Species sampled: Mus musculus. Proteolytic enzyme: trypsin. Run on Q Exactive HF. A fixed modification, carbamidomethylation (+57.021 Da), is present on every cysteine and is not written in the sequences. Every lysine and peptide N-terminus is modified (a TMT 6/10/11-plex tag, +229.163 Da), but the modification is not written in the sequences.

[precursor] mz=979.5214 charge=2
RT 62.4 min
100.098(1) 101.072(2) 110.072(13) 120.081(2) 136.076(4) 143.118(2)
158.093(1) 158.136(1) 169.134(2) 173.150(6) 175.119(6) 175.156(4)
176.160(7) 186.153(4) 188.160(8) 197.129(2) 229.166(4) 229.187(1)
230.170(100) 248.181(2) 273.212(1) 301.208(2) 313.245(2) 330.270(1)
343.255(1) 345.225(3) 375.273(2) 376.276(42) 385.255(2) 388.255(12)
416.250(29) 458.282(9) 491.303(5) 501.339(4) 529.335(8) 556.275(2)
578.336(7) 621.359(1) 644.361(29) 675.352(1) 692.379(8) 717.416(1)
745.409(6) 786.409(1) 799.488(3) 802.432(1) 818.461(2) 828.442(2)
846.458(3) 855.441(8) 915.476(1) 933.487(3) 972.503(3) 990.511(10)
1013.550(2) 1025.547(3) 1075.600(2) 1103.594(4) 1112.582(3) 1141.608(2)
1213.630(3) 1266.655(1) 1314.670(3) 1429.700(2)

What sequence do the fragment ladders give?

The precursor has m/z 979.5214 and charge 2+, which gives a neutral mass of 1957.028 Da.

From a start of water plus a proton (19.018), the y ions read from the C-terminal end:
y1 376.276: +357.258 = K(+229.16)
y2 491.303: +115.027 = D
y3 578.336: +87.033 = S
y4 692.379: +114.043 = N
y5 855.441: +163.062 = Y
y7 1025.547: +170.106 = maybe A + V, or G + L/I; order not shown
y8 1112.582: +87.035 = S
y9 1213.630: +101.048 = T
y10 1314.670: +101.040 = T
y11 1429.700: +115.030 = D
The last y ion falls 528.34 short of MH+, which corresponds to maybe L/I + W, after taking off the terminal +229.16; order not shown

b series, read from the N-terminus, beginning at a proton (1.007):
b1 416.250: +415.243 = W with the terminal +229.16
b2 529.335: +113.085 = L/I
b3 644.361: +115.026 = D
b4 745.409: +101.048 = T
b5 846.458: +101.049 = T
b6 933.487: +87.029 = S
b7 990.511: +57.024 = G
b8 1103.594: +113.083 = L/I
b9 1266.655: +163.061 = Y

Spectrum assigned to WIDTTSGIYNSDK (calc. 1957.020 Da). Caveat: nothing in these steps tells L from I.

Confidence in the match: firm
Fragment assignments:
m/z 376.276: y(1)
m/z 491.303: y(2)
m/z 578.336: y(3)
m/z 692.379: y(4)
m/z 855.441: y(5)
m/z 1025.547: y(7)
m/z 1112.582: y(8)
m/z 1213.630: y(9)
m/z 1314.670: y(10)
m/z 1429.700: y(11)
m/z 416.250: b(1)
m/z 529.335: b(2)
m/z 644.361: b(3)
m/z 745.409: b(4)
m/z 846.458: b(5)
m/z 933.487: b(6)
m/z 990.511: b(7)
m/z 1103.594: b(8)
m/z 1266.655: b(9)
m/z 675.352: y(4)-NH3
m/z 828.442: b(5)-H2O
m/z 915.476: b(6)-H2O
m/z 972.503: b(7)-H2O
m/z 388.255: a(1)
m/z 501.339: a(2)
m/z 717.416: a(4)
m/z 818.461: a(5)
m/z 1075.600: a(8)
m/z 136.076: Imm-Y
m/z 230.170: whole tag